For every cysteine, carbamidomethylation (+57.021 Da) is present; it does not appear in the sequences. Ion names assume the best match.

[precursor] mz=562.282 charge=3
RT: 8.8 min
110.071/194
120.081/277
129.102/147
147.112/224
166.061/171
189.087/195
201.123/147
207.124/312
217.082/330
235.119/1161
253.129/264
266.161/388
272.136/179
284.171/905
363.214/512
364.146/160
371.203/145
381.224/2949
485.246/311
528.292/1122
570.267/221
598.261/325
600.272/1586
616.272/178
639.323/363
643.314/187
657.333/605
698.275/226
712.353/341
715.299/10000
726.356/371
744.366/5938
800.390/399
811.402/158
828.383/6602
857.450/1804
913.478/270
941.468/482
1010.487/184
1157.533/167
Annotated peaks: 147.11 (y1), 284.17 (y2), 381.22 (y3), 528.29 (y4), 657.33 (y5), 744.37 (y6), 857.45 (y7), 272.14 (b2), 371.20 (b3), 485.25 (b4), 600.27 (b5), 715.30 (b6), 828.38 (b7), 941.47 (b8), 1157.53 (b10), 129.10 (y1-H2O), 266.16 (y2-H2O), 363.21 (y3-H2O), 639.32 (y5-H2O), 726.36 (y6-H2O), 698.28 (b6-NH3), 1010.49 (b9-H2O), 570.27 (b10-H2O(2+)), 800.39 (a7), 913.48 (a8), 189.09 (internal SE-CO), 201.12 (internal IS), 207.12 (internal PH-CO), 217.08 (internal SE), 235.12 (internal PH), 110.07 (immonium H), 120.08 (immonium F)
Possible identities:
  DRVNDDLISEFPHK (prob. 0.99)
PTMs: none
Formula: C73H113N21O25
Share of listed intensity explained: 96%
Bonds covered: 12 of 13
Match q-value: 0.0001
Stretches of unproven order: D1-R2

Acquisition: Sample conditions: material: cells. Digestion: trypsin. MS/MS acquired on Orbitrap Fusion Lumos.